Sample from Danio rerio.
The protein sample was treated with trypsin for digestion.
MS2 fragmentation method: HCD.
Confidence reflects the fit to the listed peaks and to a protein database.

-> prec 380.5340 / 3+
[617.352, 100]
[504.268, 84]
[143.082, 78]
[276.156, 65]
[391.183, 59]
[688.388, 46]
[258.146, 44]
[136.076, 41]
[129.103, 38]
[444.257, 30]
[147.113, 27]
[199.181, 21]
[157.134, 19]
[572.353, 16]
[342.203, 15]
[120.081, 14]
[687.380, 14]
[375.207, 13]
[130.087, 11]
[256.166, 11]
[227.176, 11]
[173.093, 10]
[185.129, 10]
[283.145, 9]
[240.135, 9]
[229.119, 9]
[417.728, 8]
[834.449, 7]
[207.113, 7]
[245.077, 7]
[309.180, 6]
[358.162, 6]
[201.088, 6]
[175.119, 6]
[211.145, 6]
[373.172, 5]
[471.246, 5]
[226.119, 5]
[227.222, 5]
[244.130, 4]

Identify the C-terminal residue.
R (arginine).

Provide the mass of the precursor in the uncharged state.
With 1.00728 as the proton mass, (m/z − 1.00728) × 3 = 1138.580 Da.

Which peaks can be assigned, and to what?
175.12: y1
444.26: y4
572.35: y5
687.38: y6
834.45: y7
417.73: y7++
143.08: b2
120.08: imm. F
136.08: imm. Y

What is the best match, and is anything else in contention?
AAYFDKPTAR
Estimated probability: 99%
Competing matches: none found

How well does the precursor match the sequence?
The m/z should be 380.5330 in theory, so the error is +2.7 ppm.

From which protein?
Vitellogenin 6 precursor (vtg6, A0A8M1NG90), residues 1203 to 1212 (not unique: other genes encoding it, 5).

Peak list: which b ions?
b2.

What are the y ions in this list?
y1, y4, y5, y6 and y7.